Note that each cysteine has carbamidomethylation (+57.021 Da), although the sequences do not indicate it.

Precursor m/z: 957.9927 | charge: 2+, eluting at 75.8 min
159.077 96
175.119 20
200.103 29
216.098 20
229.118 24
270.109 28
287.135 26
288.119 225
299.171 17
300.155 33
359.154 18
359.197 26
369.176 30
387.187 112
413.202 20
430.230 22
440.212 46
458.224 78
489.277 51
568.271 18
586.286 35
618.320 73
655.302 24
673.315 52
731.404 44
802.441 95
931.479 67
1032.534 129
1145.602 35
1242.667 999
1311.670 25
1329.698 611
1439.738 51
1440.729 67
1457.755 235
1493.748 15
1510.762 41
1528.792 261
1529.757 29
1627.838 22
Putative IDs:
#1 SAEVAQSPITEAIENSLR: high
Formula: C80H135N23O31; Calculated monoisotopic mass: 1913.9694 Da; Bond coverage: 13 of 17; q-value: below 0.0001; Organism: Sordaria macrospora; Neutral mass: 1913.971 Da; Residues whose order the peaks leave open: S1-A2, P8-I9, N15-L17
Annotation:
159.077 b2
175.119 y1
200.103 int AQ
216.098 int QS
229.118 int EV
270.109 b3-H2O
287.135 int AQS
288.119 b3
299.171 int VAQ
300.155 int AEV
369.176 b4-H2O
387.187 b4
430.230 a5
440.212 b5-H2O
458.224 b5
489.277 y4
568.271 b6-H2O
586.286 b6
618.320 y5
655.302 b7-H2O
673.315 b7
731.404 y6
802.441 y7
931.479 y8
1032.534 y9
1242.667 y11
1329.698 y12
1439.738 y13-H2O
1440.729 y13-NH3
1457.755 y13
1528.792 y14

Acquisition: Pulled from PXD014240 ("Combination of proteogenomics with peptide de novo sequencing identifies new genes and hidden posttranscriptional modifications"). Source organism: Sordaria macrospora. Experimental condition: strain: R19027 (wild type); genotype: wild type; genome: PRJNA391581; material: mycelium; time: 7 days; medium: BMM liquid medium; method: trypsin digestion, pH 8. Cleaved with trypsin.